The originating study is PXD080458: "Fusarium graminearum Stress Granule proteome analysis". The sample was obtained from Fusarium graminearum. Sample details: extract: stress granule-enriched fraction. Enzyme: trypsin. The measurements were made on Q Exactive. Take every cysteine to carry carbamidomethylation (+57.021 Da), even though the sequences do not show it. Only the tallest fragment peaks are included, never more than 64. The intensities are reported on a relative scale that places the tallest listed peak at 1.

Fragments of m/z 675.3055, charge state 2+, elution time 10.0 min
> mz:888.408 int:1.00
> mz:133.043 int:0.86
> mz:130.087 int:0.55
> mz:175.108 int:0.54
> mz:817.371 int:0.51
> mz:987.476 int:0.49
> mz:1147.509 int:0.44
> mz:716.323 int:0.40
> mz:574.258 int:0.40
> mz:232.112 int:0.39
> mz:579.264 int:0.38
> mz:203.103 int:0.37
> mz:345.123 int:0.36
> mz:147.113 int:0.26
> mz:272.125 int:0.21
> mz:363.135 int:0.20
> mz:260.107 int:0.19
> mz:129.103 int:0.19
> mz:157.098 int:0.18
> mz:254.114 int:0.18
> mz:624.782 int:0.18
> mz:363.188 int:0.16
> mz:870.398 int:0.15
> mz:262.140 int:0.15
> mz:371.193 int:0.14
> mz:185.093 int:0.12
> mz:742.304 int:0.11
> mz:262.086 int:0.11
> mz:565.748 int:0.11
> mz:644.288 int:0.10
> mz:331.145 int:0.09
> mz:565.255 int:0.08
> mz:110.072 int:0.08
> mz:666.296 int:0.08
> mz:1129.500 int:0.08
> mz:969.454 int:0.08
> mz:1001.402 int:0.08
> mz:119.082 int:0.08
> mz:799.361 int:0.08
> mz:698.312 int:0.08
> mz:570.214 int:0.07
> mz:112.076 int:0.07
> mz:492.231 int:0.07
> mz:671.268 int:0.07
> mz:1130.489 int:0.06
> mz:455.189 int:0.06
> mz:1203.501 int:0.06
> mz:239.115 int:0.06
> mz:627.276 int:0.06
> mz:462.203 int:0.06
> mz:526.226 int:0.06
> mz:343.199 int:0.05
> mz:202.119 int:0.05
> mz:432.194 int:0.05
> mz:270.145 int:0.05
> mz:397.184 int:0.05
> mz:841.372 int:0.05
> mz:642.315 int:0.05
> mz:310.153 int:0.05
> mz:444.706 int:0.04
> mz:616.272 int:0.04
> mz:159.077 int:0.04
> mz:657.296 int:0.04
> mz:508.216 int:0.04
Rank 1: TTCVATHSETDK
Confidence: 99%
Close rivals: nothing close
PTMs: only the fixed ones
Calculated mass: 1348.5929 Da
Mass error: +2.6 ppm
Matched intensity: 84%
Backbone bonds with an ion: 11 of 11
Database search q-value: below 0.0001
Taxon: Gibberella zeae
Residues whose order the peaks leave open: none
Assigned peaks:
> mz:888.408 int:1.00 y8
> mz:133.043 int:0.86 imm C(cam)
> mz:130.087 int:0.55 y1-NH3
> mz:175.108 int:0.54 a2
> mz:817.371 int:0.51 y7
> mz:987.476 int:0.49 y9
> mz:1147.509 int:0.44 y10
> mz:716.323 int:0.40 y6
> mz:574.258 int:0.40 y10++
> mz:232.112 int:0.39 internal-CV-CO
> mz:579.264 int:0.38 y5
> mz:203.103 int:0.37 b2
> mz:345.123 int:0.36 b3-H2O
> mz:147.113 int:0.26 y1
> mz:272.125 int:0.21 unassigned
> mz:363.135 int:0.20 b3
> mz:260.107 int:0.19 internal-CV
> mz:129.103 int:0.19 y1-H2O
> mz:157.098 int:0.18 unassigned
> mz:254.114 int:0.18 unassigned
> mz:624.782 int:0.18 y11++
> mz:363.188 int:0.16 y3
> mz:870.398 int:0.15 y8-H2O
> mz:262.140 int:0.15 y2
> mz:371.193 int:0.14 unassigned
> mz:185.093 int:0.12 b2-H2O
> mz:742.304 int:0.11 unassigned
> mz:262.086 int:0.11 internal-TC
> mz:565.748 int:0.11 y10-NH3++
> mz:644.288 int:0.10 unassigned
> mz:331.145 int:0.09 internal-CVA
> mz:565.255 int:0.08 y10-H2O++
> mz:110.072 int:0.08 imm H
> mz:666.296 int:0.08 parent-H2O++
> mz:1129.500 int:0.08 y10-H2O
> mz:969.454 int:0.08 unassigned
> mz:1001.402 int:0.08 unassigned
> mz:119.082 int:0.08 unassigned
> mz:799.361 int:0.08 y7-H2O
> mz:698.312 int:0.08 y6-H2O
> mz:570.214 int:0.07 unassigned
> mz:112.076 int:0.07 unassigned
> mz:492.231 int:0.07 y4
> mz:671.268 int:0.07 unassigned
> mz:1130.489 int:0.06 y10-NH3
> mz:455.189 int:0.06 internal-THSE
> mz:1203.501 int:0.06 b11
> mz:239.115 int:0.06 internal-TH
> mz:627.276 int:0.06 unassigned
> mz:462.203 int:0.06 b4
> mz:526.226 int:0.06 unassigned
> mz:343.199 int:0.05 unassigned
> mz:202.119 int:0.05 unassigned
> mz:432.194 int:0.05 internal-TCVA
> mz:270.145 int:0.05 unassigned
> mz:397.184 int:0.05 internal-ATHS
> mz:841.372 int:0.05 unassigned
> mz:642.315 int:0.05 unassigned
> mz:310.153 int:0.05 internal-ATH
> mz:444.706 int:0.04 y8++
> mz:616.272 int:0.04 b6-H2O
> mz:159.077 int:0.04 unassigned
> mz:657.296 int:0.04 unassigned
> mz:508.216 int:0.04 unassigned